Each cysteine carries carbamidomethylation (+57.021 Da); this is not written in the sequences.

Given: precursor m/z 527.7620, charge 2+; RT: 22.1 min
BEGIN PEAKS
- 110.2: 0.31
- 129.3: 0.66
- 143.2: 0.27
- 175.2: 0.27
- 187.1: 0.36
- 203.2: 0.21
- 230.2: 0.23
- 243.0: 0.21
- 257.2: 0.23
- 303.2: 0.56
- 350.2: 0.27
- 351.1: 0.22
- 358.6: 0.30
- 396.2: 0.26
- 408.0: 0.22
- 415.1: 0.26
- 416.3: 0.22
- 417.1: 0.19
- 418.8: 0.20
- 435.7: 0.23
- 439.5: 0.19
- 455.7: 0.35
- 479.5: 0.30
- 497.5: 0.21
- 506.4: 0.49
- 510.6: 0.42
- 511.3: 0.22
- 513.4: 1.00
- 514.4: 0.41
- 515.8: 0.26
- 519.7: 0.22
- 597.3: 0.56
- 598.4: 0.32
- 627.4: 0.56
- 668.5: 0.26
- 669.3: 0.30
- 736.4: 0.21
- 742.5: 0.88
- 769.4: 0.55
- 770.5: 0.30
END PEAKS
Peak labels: {"175.2": "y1", "187.1": "b2", "597.3": "y5", "668.5": "y6", "769.4": "y7", "770.5": "y7 13C"}
ID: EGVTASATYR (high)
Intensity explained: 17%; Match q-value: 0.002; Species: Methylorubrum extorquens; Order not shown by the fragments: E1-G2, S6-Y9

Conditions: Organism of origin: Methylorubrum extorquens PA1. The sample: strain: PA1; material: bacterial cells. The proteins were cleaved with trypsin. Acquisition details: instrument Orbitrap Fusion, fragmentation HCD. Expect fragment mass errors of up to 0.5 m/z.